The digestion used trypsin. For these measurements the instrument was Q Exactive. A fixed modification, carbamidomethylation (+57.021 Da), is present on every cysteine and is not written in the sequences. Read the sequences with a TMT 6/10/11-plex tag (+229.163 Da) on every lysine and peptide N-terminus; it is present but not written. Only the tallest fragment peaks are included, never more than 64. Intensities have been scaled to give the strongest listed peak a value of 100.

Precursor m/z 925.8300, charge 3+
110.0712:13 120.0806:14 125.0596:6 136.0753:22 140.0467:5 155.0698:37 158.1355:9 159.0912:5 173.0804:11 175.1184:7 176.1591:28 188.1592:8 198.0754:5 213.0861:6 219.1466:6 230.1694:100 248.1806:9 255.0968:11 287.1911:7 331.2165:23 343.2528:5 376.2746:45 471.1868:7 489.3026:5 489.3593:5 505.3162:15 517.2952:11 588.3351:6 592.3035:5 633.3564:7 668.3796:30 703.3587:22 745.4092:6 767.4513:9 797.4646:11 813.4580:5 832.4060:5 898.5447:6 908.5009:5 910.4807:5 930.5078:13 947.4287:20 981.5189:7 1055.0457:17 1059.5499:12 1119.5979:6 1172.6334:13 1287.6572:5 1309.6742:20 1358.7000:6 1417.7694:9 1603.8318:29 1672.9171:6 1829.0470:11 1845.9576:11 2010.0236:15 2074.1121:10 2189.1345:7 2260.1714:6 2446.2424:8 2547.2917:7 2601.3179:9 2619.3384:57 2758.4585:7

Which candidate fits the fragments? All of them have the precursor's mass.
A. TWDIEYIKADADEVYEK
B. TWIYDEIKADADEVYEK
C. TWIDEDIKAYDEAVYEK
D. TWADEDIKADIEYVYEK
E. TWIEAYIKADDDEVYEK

The answer is TWADEDIKADIEYVYEK, option D. Looking at matched b and y ions, we get 8 for A, 7 for B, 7 for C, 19 for D and 6 for E.

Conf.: 99%
Matched peaks:
mz,ion
136.0753,immonium Y
159.0912,immonium W
230.1694,cleaved tag
331.2165,b1
376.2746,y1
489.3026,a2
505.3162,y2
517.2952,b2
588.3351,b3
668.3796,y3
703.3587,b4
767.4513,y4
832.4060,b5
930.5078,y5
947.4287,b6
1059.5499,y6
1172.6334,y7
1287.6572,y8
1358.7000,y9
1417.7694,b8
1603.8318,b10
1829.0470,y11
1845.9576,b12